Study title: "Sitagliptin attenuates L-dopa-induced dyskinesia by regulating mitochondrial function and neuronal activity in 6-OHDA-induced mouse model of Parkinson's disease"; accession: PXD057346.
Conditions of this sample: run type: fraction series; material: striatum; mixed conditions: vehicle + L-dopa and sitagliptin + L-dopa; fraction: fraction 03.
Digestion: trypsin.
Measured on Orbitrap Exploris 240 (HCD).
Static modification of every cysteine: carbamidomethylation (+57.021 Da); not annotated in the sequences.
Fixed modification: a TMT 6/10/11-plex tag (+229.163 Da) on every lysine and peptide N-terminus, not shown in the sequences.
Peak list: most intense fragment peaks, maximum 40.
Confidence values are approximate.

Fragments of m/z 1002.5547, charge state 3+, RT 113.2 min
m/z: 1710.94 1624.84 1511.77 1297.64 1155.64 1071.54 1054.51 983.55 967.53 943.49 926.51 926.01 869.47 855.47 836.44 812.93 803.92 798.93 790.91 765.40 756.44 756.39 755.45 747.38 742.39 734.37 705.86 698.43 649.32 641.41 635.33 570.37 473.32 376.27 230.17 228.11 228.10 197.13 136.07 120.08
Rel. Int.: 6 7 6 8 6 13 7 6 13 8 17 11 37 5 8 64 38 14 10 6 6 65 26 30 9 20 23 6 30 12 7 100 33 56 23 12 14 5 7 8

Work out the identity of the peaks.
y1 +K (376.27), y2 +P (473.32), y3 +P (570.37), y4 +A (641.41), y5 +G (698.43), y6 +G (755.45), y8 +LD (983.55), y10 +TA (1155.64), b6 (943.49), b7 +Q (1071.54), b9 +PE (1297.64), b9++ (649.32), b10++ +L (705.86), b11 +T (1511.77), b11++ (756.39), b12 +L (1624.84), b12++ (812.93), b13++ +I (869.47), b14++ +L (926.01), b7-NH3 (1054.51), b11-H2O++ (747.38), b12-H2O++ (803.92), b15-H2O++ (967.53), tag ion (230.17), b14++ iso1 (926.51)

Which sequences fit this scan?
#1 ALDREEQPELTLILTALDGGAPPK (very high, 99%)

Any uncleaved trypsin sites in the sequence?
Total missed: 1 (after R4).